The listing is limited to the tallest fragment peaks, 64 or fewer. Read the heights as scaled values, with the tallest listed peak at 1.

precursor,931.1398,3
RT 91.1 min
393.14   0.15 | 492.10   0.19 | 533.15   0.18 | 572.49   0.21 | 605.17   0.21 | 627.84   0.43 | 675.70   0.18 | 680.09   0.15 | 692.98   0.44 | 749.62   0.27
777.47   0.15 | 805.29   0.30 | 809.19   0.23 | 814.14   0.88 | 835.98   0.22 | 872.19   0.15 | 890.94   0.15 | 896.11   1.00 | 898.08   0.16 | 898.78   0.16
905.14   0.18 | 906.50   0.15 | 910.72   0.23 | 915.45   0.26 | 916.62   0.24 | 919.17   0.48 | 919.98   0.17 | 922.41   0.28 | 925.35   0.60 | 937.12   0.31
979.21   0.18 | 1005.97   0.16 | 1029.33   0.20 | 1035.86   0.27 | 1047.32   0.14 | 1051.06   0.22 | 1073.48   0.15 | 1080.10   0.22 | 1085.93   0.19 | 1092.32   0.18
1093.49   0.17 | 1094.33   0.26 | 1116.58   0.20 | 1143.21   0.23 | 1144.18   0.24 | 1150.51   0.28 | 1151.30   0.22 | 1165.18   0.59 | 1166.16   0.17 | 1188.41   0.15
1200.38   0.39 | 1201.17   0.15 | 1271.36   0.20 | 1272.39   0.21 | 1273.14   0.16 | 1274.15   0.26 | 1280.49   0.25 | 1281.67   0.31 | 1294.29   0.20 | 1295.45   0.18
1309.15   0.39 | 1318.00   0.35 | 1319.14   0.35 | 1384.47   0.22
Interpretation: [TMT6plex]-DFTSEQIDEILQNH[Carbamidomethyl]TEIVFAR - fair, 70%
Measured neutral mass: 2790.398 Da
Fragment assignments: 393.14 y3; 572.49 y9^2; 692.98 y11^2; 749.62 y12^2; 814.14 y13^2; 979.21 b14^2; 1094.33 b16^2; 1200.38 b18^2; 1309.15 b20^2; 492.10 y4 or b2; 1029.33 y8 or b15^2; 1150.51 y19^2 or b17^2; 925.35 precursor-H2O^3

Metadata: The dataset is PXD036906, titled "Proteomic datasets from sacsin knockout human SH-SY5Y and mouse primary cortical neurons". The origin of the sample is Mus musculus. Enzyme used for proteolysis: trypsin. Precursors were fragmented using CID. MS2 resolution: low (0.5 m/z tolerance).